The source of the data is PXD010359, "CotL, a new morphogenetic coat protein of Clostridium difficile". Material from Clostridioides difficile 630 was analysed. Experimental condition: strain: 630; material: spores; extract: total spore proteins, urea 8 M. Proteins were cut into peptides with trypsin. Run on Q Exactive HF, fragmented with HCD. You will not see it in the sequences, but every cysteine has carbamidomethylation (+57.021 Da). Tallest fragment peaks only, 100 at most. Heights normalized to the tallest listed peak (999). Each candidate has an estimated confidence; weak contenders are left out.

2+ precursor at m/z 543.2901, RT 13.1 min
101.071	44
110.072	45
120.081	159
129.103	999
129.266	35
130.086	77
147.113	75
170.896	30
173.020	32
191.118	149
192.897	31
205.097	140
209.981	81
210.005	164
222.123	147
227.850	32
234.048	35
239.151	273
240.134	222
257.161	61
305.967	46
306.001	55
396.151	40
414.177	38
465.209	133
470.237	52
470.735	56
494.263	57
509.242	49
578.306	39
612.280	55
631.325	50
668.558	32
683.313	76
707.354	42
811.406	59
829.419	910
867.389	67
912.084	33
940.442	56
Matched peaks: 101.071 is imm. Q, 110.072 is imm. H, 120.081 is imm. F, 129.103 is y1-H2O, 130.086 is y1-NH3, 147.113 is y1, 239.151 is b2-H2O, 240.134 is b2-NH3, 257.161 is b2, 414.177 is internal HEF, 465.209 is internal PTHE, 470.237 is b8++, 470.735 is y8-NH3++, 494.263 is y4, 612.280 is internal PTHEF, 631.325 is y5, 683.313 is internal PTHEFA, 811.406 is y7-H2O, 829.419 is y7, 940.442 is y8-NH3
Rank 1: KQPTHEFAK
Assignment confidence: 98%
Competing matches: -
PTMs: none | Theoretical neutral mass: 1084.5665 Da | Explained intensity: 73% | Protein: Delta-lactam-biosynthetic de-N-acteylase (CD630_14300, Q18BV2) | Protein positions: 216-224 | Species: Clostridioides difficile | Observed mass: 1084.566 Da